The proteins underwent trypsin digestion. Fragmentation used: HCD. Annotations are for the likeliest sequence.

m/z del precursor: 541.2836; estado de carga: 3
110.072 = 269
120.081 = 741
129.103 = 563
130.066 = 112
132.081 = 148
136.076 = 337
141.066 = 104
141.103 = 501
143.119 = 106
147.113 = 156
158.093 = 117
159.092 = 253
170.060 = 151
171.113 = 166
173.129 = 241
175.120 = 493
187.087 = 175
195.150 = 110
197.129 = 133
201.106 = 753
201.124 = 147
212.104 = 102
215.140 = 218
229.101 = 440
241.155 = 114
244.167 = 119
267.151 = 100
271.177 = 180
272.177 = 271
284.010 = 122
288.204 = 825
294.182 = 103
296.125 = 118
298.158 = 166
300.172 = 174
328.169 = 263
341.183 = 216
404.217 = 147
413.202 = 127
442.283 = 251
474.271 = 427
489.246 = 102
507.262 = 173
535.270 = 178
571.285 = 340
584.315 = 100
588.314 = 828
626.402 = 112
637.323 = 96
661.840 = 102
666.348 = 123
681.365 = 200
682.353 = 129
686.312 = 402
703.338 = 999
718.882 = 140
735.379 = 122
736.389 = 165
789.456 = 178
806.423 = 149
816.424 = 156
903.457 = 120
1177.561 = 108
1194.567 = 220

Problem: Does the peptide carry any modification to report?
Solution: Nope.

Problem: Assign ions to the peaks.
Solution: 175.120 y1; 288.204 y2; 474.271 y4; 588.314 y5; 703.338 y6; 816.424 y7; 903.457 y8; 661.840 y12++; 300.172 b2; 806.423 b7; 158.093 y1-NH3; 271.177 y2-NH3; 571.285 y5-NH3; 686.312 y6-NH3; 1177.561 y11-NH3; 272.177 a2; 173.129 internal SL-CO; 201.124 internal SL; 120.081 immonium F; 159.092 immonium W

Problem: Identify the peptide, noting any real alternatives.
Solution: LWKSGFSLDNGELR
Confidence: 0.99
Also possible: nothing close

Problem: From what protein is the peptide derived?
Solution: NSFL1 cofactor p47 (NSFL1C, Q9UNZ2), residues 186 to 199.

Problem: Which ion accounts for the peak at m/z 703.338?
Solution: m/z: 703.338 | Ion: y6 | Description: the last 6 residues (DNGELR), charge 1+

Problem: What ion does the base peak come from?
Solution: What appears at m/z 703.338 is y6, namely the last 6 residues (DNGELR), charge 1+.

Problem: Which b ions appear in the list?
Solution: b2 and b7.